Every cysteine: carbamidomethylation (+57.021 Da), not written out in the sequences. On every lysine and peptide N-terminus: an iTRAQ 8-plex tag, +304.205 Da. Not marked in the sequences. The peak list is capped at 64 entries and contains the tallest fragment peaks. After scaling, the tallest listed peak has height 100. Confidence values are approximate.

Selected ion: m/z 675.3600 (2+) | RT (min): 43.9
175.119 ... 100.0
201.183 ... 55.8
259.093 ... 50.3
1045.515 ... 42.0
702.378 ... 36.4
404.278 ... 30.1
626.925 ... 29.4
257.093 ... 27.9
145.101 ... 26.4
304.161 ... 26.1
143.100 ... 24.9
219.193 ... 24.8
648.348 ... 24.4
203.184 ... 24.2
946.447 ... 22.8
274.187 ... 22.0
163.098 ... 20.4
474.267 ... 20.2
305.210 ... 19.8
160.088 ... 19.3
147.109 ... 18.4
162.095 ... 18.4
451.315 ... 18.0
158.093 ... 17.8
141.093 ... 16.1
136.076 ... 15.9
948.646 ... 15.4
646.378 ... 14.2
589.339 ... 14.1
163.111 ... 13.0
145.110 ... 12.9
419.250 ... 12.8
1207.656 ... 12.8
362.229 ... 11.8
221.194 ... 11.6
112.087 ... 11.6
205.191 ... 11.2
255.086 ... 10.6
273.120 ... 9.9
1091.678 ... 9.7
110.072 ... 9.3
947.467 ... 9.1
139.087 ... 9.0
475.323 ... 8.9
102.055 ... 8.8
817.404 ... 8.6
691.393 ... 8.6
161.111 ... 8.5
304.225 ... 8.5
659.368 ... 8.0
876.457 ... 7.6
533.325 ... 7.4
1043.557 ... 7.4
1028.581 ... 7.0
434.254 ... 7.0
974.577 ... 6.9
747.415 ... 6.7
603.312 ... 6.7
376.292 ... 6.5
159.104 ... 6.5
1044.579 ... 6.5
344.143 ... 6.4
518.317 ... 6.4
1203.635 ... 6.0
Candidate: VEDVEALDR (prob. 0.99)
Modifications: only the fixed ones
Chemical formula: C50[13C]7H96N15[15N]O21
Calculated mass: 1348.7141 Da
Precursor error: -6.4 ppm
Source protein: Glycogen phosphorylase, brain form (PYGB, P11216)
Order not fixed by the main ion series: A6-D8
Peak assignments: 102.055 = Imm-E | 112.087 = Imm-R-NH3 | 158.093 = y1-NH3 | 175.119 = y1 | 273.120 = y2-NH3 | 305.210 = cleaved tag | 344.143 = EDV internal | 376.292 = a1 | 404.278 = b1 | 474.267 = y4 | 533.325 = b2 | 603.312 = y5 | 648.348 = b3 | 702.378 = y6 | 747.415 = b4 | 817.404 = y7 | 876.457 = b5 | 946.447 = y8

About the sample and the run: The biological source of the sample is Homo sapiens. The sample: material: uterosacral ligament connective tissue. The protease here was trypsin. What were the spectra measured on? Q Exactive.